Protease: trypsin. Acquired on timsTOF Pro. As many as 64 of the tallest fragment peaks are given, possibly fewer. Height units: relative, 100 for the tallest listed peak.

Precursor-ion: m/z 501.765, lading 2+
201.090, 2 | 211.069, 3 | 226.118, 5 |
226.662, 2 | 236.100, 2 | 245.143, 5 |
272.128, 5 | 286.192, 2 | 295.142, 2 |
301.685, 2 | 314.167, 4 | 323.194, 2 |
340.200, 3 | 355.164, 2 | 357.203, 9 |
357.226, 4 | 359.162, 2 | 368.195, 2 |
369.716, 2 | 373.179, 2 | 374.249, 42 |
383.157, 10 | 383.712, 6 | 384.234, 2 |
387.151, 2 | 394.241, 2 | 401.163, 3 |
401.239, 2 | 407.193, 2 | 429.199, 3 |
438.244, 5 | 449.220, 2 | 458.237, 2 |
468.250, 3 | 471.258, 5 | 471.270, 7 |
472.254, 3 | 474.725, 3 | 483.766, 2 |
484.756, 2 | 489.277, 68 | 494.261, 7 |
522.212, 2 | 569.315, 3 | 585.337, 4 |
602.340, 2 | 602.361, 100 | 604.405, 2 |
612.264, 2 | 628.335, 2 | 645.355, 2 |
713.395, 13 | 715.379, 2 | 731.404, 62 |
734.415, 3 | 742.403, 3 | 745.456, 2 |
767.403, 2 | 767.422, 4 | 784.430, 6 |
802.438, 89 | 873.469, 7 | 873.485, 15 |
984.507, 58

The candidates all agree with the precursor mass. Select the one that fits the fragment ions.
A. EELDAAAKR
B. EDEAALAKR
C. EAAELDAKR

Pick C, EAAELDAKR. b and y ions matched in the spectrum: 2 for A, 2 for B and 11 for C.

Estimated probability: 99%
Matched peaks: 201.090 (b(2)) | 245.143 (y(4)++) | 272.128 (b(3)) | 286.192 (y(2)-NH3) | 301.685 (y(5)++) | 357.203 (y(6)-H2O++) | 357.226 (y(3)-NH3) | 374.249 (y(3)) | 383.157 (b(4)-H2O) | 401.163 (b(4)) | 429.199 (int. AELD) | 471.270 (y(4)-H2O) | 472.254 (y(4)-NH3) | 489.277 (y(4)) | 585.337 (y(5)-NH3) | 602.361 (y(5)) | 713.395 (y(6)-H2O) | 731.404 (y(6)) | 784.430 (y(7)-H2O) | 802.438 (y(7)) | 873.485 (y(8))